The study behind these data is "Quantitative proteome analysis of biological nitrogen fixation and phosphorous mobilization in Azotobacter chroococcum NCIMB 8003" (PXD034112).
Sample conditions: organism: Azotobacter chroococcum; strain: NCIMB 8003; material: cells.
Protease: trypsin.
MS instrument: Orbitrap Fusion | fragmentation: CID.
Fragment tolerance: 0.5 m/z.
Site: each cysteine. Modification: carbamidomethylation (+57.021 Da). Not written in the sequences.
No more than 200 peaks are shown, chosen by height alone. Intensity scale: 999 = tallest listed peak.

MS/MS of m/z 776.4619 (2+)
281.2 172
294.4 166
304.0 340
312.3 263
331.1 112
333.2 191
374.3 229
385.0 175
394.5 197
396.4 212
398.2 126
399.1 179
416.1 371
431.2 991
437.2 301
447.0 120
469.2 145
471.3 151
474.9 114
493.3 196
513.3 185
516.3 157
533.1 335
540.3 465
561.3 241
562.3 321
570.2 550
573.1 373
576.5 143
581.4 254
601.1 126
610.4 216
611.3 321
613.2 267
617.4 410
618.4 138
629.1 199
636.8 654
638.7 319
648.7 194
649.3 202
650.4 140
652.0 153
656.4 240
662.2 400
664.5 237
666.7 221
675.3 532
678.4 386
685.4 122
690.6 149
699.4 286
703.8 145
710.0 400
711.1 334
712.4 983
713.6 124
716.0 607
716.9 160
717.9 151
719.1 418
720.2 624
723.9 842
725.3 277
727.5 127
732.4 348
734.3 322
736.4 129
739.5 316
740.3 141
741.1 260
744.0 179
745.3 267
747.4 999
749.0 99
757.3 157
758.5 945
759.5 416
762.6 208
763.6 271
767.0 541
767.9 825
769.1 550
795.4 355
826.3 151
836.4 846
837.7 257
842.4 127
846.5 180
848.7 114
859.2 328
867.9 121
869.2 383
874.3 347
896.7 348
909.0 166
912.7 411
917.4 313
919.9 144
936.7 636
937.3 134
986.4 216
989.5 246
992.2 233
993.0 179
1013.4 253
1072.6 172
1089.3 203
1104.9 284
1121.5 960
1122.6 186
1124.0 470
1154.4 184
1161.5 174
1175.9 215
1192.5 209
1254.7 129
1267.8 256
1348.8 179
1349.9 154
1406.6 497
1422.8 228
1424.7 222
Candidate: RKNNPLLVGEAGVGK
Conf.: 99%
PTMs: none
Chemical formula: C67H118N22O20
Monoisotopic mass: 1550.8893 Da
Explained intensity: 13%
Cleavages seen: 9 of 14
Explained peaks:
* 399.1 = b3
* 431.2 = y5
* 513.3 = b4
* 610.4 = b5
* 617.4 = y7
* 618.4 = y7 iso1
* 836.4 = b7
* 1121.5 = b10
* 1122.6 = b10 iso1
* 1192.5 = b11
* 1267.8 = y13
* 1348.8 = b13
* 1349.9 = b13 iso1